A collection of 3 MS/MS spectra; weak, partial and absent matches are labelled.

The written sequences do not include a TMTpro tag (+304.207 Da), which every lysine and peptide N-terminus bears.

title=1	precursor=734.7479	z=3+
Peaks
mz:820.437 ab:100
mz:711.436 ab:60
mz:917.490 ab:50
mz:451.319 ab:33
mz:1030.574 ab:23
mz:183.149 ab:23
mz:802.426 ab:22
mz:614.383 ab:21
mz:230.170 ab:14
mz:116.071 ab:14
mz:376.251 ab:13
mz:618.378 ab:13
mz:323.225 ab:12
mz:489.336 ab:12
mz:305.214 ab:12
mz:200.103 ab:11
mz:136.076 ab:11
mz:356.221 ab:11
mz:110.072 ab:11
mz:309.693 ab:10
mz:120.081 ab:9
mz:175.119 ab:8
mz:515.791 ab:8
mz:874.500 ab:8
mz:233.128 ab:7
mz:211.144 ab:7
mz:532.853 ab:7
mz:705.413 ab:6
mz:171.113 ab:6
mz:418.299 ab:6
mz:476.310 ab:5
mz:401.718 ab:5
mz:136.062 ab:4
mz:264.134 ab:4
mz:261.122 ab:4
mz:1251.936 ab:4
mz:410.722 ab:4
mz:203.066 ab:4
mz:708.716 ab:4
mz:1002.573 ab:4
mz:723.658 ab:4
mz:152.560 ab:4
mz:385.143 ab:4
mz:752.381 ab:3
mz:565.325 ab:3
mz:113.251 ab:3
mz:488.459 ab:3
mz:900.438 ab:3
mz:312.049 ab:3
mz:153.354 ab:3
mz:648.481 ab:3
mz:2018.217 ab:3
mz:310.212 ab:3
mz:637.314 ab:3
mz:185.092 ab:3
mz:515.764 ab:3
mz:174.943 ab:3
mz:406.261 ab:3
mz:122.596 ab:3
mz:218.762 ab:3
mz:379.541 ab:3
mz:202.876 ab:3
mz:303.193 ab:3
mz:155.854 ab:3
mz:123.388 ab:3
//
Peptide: ALESDPIVAQYPYK, almost certain, 99%
Calculated mass: 2201.2229 Da; Bond coverage: 11 of 13; Protein: Titin (TTN, Q8WZ42); Residues whose order the peaks leave open: V8-Q10
Ions assigned: 451.32 [y1]; 614.38 [y2]; 711.44 [y3]; 356.22 [y3²⁺]; 874.50 [y4]; 376.25 [b1]; 489.34 [b2]; 618.38 [b3]; 705.41 [b4]; 820.44 [b5]; 917.49 [b6]; 1030.57 [b7]; 802.43 [b5-H2O]; 1002.57 [a7]; 171.11 [int VA]; 183.15 [int PI-CO]; 200.10 [int AQ]; 203.07 [int SD]; 211.14 [int PI]; 233.13 [int YP-CO]; 261.12 [int YP]; 310.21 [int PIV]; 136.08 [imm. Y]; 305.21 [tag ion]

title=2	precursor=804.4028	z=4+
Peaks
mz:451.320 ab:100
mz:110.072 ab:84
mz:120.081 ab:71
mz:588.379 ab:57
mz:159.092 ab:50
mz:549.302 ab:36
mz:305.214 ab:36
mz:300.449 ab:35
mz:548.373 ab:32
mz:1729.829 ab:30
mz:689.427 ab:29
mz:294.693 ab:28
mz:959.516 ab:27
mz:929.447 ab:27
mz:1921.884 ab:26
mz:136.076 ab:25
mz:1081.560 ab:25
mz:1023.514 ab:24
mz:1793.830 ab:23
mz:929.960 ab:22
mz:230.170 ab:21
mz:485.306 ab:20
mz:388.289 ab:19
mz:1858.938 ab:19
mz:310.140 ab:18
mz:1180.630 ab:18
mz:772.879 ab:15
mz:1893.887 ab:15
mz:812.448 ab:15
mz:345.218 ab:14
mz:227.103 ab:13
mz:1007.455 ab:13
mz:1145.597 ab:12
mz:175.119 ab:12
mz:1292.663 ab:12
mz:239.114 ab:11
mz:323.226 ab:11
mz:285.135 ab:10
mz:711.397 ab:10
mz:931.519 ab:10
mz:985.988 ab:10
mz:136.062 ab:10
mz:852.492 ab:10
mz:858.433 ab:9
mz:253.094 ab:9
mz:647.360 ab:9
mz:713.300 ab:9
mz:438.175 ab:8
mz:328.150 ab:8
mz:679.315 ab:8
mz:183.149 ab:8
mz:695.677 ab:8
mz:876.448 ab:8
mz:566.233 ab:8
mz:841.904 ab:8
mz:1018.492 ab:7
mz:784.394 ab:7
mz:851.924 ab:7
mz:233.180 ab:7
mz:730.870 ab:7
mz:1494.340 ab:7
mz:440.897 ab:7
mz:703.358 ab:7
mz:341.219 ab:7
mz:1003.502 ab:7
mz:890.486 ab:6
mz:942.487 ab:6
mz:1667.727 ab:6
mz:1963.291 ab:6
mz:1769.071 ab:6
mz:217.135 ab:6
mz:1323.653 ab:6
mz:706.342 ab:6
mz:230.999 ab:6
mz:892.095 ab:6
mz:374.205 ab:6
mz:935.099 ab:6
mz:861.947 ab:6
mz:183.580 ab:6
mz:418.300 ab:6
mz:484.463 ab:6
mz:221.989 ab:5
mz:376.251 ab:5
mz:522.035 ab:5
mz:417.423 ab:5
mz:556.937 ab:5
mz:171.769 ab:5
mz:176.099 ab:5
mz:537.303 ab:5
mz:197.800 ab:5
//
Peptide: PM[Oxidation]PETFWFHDGQQIVNDYTHK, more likely than not, 80%; else P[Oxidation]MPETFWFHDGQQIVNDYTHK, less likely, 15%
Protein: Titin (TTN, Q8WZ42)
Ions assigned under the best match: 451.32 [y1]; 588.38 [y2]; 294.69 [y2²⁺]; 689.43 [y3]; 345.22 [y3²⁺]; 852.49 [y4]; 1081.56 [y6]; 1180.63 [y7]; 647.36 [y8²⁺]; 1858.94 [y13]; 1003.50 [y14²⁺]; 549.30 [b2]; 876.45 [b5]; 1023.51 [b6]; 1793.83 [b12]; 1921.88 [b13]; 485.31 [b2-CH4SO]; 711.40 [b4-CH4SO]; 812.45 [b5-CH4SO]; 858.43 [b5-H2O]; 959.52 [b6-CH4SO]; 1145.60 [b7-CH4SO]; 1292.66 [b8-CH4SO]; 1729.83 [b12-CH4SO]; 1893.89 [a13]; 227.10 [int PE]; 239.11 [int TH]; 253.09 [int HD]; 285.14 [int FH]; 310.14 [int PET-H2O]; 328.15 [int PET]; 341.22 [int QIV]; 438.18 [int HDGQ]; 110.07 [imm. H]; 120.08 [imm. F]; 136.08 [imm. Y]; 159.09 [imm. W]; 305.21 [tag ion]

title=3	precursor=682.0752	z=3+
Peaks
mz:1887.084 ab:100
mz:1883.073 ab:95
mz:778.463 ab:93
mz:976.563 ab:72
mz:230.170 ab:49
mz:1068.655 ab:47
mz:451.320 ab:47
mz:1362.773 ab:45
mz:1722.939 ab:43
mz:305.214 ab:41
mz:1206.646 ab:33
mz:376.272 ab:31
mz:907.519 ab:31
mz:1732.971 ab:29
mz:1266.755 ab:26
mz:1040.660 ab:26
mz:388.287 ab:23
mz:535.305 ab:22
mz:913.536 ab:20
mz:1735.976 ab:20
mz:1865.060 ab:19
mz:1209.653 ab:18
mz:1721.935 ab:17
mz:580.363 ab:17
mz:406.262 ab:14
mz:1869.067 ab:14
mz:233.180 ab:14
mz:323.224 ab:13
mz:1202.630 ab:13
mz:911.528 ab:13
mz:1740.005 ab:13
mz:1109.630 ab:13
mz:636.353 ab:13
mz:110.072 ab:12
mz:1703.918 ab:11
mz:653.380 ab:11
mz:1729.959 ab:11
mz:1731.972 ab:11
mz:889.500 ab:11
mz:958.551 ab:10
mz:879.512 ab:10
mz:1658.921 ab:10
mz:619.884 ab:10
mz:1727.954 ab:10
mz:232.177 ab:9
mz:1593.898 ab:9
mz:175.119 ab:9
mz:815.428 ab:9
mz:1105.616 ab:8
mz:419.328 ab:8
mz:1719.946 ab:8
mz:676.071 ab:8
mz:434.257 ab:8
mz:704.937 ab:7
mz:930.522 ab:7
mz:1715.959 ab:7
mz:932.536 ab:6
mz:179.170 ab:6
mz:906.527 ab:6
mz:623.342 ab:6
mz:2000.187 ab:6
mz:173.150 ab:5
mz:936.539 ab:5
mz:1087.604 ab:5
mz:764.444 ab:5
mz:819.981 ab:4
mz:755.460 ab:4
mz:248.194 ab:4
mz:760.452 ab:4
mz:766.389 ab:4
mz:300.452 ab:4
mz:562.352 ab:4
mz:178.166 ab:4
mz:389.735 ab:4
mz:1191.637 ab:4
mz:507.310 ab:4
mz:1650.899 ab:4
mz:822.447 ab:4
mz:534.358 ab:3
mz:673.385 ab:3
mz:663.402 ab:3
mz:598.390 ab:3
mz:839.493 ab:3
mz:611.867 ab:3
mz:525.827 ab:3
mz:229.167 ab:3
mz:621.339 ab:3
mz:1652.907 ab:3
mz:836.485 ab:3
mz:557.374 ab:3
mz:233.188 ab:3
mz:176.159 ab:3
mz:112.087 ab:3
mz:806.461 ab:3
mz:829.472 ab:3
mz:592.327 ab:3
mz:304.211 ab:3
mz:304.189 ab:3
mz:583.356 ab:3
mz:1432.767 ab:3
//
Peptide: TETKPTPTEK, almost certain, 99%
Calculated mass: 2043.2034 Da; Bond coverage: 8 of 9; Protein: Titin (TTN, Q8WZ42); Residues whose order the peaks leave open: P7-T8
Ions assigned: 451.32 [y1]; 580.36 [y2]; 778.46 [y4]; 389.74 [y4²⁺]; 879.51 [y5]; 976.56 [y6]; 704.94 [y7²⁺]; 755.46 [y8²⁺]; 819.98 [y9²⁺]; 406.26 [b1]; 535.31 [b2]; 636.35 [b3]; 1068.66 [b4]; 583.36 [b5²⁺]; 1266.76 [b6]; 1593.90 [b9]; 562.35 [y2-H2O]; 663.40 [y3-H2O]; 760.45 [y4-H2O]; 958.55 [y6-H2O]; 525.83 [b4-H2O²⁺]; 507.31 [a2]; 1040.66 [a4]; 676.07 [precursor-H2O³⁺]; 305.21 [tag ion]

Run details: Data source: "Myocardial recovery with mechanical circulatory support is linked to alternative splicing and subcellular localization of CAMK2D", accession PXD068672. Species sampled: Homo sapiens. The peptides come from proteins digested with trypsin. Mass spectrometer: Q Exactive HF-X. Processing: isotope clusters collapsed and converted to charge 1; other peaks left as measured.